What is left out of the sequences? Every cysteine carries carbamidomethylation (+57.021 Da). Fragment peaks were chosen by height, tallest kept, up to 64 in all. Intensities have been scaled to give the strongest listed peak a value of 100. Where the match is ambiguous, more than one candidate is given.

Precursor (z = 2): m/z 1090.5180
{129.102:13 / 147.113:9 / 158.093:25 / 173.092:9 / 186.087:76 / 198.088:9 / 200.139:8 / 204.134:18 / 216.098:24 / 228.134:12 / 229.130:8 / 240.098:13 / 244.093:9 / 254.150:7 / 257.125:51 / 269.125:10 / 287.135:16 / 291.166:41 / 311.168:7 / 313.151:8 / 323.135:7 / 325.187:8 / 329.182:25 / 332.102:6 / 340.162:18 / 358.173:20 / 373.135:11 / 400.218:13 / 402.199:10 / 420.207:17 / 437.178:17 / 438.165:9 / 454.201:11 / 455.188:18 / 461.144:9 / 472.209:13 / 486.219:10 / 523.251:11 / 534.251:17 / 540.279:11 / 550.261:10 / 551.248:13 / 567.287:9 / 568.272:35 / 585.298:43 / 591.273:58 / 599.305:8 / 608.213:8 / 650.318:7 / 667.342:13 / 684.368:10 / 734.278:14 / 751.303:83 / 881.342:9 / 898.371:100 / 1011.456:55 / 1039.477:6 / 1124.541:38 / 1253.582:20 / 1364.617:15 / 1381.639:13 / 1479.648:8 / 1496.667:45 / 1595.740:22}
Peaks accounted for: 147.113: y1 | 204.134: y2 | 291.166: y3 | 420.207: y4 | 534.251: y5 | 591.273: y6 | 751.303: y7 | 898.371: y8 | 1011.456: y9 | 1124.541: y10 | 1253.582: y11 | 1381.639: y12 | 1496.667: y13 | 1595.740: y14 | 186.087: b2 | 257.125: b3 | 358.173: b4 | 585.298: b6 | 684.368: b7 | 129.102: y1-H2O | 402.199: y4-H2O | 734.278: y7-NH3 | 881.342: y8-NH3 | 1364.617: y12-NH3 | 1479.648: y13-NH3 | 240.098: b3-NH3 | 340.162: b4-H2O | 454.201: b5-H2O | 455.188: b5-NH3 | 567.287: b6-H2O | 568.272: b6-NH3 | 667.342: b7-NH3 | 1039.477: b10-NH3 | 158.093: a2 | 229.130: a3 | 173.092: internal AT | 198.088: internal TN-H2O | 200.139: internal NL-CO | 216.098: internal TN | 228.134: internal NL | 244.093: internal DQ | 269.125: internal ATN-H2O | 287.135: internal ATN | 329.182: internal TNL | 332.102: internal CGN | 373.135: internal DQE | 400.218: internal ATNL | 461.144: internal CGNE | 486.219: internal DQEL
Interpretation: NAATNLVDQELLFCGNESGK (very strong)
Molecular formula: C91H146N26O34S
Calculated monoisotopic mass: 2179.0215 Da
Bond coverage: 17 of 19
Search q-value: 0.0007
Order not shown by the fragments: N1-A2, N5-L6

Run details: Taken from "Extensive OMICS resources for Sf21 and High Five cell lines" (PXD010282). Species in the dataset: Spodoptera frugiperda and Trichoplusia ni. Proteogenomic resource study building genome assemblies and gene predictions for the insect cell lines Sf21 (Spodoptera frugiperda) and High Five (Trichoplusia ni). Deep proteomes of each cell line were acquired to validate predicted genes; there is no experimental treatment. Sample details: strain: Sf21; material: cells; extract: tryptic peptides, high pH reversed-phase prefractionated; method: MaxQuant Andromeda peak list, HCD FTMS. Proteins were digested with trypsin. Charge deconvolution was applied to those fragments whose charge was readable.